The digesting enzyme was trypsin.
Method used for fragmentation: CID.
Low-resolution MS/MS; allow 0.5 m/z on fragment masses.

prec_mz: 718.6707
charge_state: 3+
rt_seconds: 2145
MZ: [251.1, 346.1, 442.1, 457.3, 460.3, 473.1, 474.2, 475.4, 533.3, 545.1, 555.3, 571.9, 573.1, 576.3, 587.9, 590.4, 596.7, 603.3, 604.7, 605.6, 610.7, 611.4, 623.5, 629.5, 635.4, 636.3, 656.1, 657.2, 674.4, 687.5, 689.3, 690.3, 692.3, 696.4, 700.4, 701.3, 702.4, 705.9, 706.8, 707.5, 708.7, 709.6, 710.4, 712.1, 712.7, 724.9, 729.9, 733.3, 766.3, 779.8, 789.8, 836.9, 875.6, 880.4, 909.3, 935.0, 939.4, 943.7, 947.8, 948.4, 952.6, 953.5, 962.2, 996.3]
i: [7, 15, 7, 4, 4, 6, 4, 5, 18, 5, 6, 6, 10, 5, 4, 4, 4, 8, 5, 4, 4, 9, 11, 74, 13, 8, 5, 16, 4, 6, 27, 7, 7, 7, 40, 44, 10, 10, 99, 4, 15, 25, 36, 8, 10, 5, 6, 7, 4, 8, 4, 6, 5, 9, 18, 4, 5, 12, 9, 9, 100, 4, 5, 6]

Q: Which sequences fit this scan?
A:
1) YSSGSDVNSHSASSVINSDIK	0.99

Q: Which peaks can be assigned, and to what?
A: 251.1 b2 | 576.3 y5 | 629.5 y12^2+ | 635.4 y19^3+ | 689.3 y6 | 690.3 y6 M+1 | 696.4 b7 | 712.7 parent-H2O^3+ | 729.9 y14^2+ | 733.3 b15^2+ | 836.9 y16^2+ | 875.6 y8 | 880.4 y17^2+ or b9-NH3 | 909.3 y18^2+ | 943.7 y19-H2O^2+ | 947.8 b19^2+ | 952.6 y19^2+

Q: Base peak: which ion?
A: Peak at m/z 952.6, assigned y19^2+: the last 19 residues (SGSDVNSHSASSVINSDIK), charge 2+.